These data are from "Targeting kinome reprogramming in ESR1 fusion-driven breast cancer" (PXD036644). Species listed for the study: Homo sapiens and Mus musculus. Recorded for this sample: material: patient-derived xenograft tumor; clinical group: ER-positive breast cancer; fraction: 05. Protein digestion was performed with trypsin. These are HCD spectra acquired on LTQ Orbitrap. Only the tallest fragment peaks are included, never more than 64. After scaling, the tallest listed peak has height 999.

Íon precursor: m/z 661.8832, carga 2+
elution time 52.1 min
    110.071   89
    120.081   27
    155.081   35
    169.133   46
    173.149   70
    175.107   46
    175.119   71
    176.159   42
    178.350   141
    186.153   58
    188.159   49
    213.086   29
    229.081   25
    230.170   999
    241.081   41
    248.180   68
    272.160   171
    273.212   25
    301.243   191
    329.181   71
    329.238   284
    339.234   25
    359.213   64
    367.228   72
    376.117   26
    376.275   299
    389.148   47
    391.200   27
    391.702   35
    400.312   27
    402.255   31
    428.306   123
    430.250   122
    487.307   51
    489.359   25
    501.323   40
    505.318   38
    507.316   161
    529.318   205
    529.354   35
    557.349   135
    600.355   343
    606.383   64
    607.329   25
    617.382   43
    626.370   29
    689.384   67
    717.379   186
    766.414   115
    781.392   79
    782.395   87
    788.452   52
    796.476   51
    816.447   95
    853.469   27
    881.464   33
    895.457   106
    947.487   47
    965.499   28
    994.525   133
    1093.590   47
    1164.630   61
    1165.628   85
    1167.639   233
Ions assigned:
  376.275 y_1
  507.316 y_2
  606.383 y_3
  766.414 y_4
  895.457 y_5
  994.525 y_6
  329.238 b_1
  428.306 b_2
  557.349 b_3
  717.379 b_4
  816.447 b_5
  947.487 b_6
  301.243 a_1
  400.312 a_2
  529.354 a_3
  689.384 a_4
  788.452 a_5
  389.148 int(VEC(+57.02))
  230.170 whole tag
First choice: (+229.16)-VVEC(+57.02)VMK(+229.16)
Certainty: 99%
Mods: a TMT 6/10/11-plex tag on the N-terminus, carbamidomethylation on C4 and a TMT 6/10/11-plex tag on K7 | Intensity explained: 51% | Bond coverage: 6 of 6 | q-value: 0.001 | Measured neutral mass: 1321.752 Da